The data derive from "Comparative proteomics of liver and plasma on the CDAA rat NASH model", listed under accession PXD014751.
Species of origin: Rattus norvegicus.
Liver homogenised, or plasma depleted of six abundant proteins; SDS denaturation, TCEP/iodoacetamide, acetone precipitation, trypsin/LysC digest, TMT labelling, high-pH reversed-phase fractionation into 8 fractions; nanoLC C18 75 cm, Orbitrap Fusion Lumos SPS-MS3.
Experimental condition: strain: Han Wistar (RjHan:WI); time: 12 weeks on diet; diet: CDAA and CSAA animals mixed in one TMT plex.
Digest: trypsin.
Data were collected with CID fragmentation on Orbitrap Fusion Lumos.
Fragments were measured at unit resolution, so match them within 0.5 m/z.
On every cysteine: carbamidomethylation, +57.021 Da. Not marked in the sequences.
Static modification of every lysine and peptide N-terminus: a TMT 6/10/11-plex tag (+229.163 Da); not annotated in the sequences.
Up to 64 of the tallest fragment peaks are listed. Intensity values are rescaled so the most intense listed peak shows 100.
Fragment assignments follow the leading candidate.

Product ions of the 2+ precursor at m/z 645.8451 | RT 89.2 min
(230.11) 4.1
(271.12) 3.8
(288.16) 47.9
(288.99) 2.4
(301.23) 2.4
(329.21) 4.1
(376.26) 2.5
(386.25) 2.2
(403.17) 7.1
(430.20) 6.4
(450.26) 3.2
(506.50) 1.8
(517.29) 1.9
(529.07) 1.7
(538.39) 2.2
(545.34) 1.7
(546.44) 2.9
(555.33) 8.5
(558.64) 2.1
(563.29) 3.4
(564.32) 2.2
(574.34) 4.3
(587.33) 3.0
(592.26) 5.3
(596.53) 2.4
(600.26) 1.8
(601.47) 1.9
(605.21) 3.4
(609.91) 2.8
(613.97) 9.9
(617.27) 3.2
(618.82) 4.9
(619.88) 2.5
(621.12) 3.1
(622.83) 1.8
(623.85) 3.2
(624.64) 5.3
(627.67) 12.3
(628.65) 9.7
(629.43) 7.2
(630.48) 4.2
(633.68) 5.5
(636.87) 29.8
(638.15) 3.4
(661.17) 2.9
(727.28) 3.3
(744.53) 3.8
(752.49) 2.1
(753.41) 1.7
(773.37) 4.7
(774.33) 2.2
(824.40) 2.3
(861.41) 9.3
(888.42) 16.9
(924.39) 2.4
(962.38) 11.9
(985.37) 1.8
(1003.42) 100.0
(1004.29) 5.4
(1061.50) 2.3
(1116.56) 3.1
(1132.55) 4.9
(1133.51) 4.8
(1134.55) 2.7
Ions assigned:
  288.16 y2
  403.17 y3
  861.41 y8
  962.38 y9
  329.21 b1
  430.20 b2
  517.29 b3
  574.34 b4
  773.37 b6
  888.42 b7
  1003.42 b8
  1116.56 b9
  271.12 y2-17
  386.25 y3-17
  301.23 a1
  636.87 p-18^2+
  1004.29 b8 iso1
Possible sequences:
- VTSGAQDDLR	confident, 99%
Chemical formula: C50[13C]4H92N15[15N]O20 | Mass error: -1.7 ppm | Matched intensity: 60% | Backbone bonds with an ion: 8 of 9 | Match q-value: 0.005 | Stretches of unproven order: A5-Q6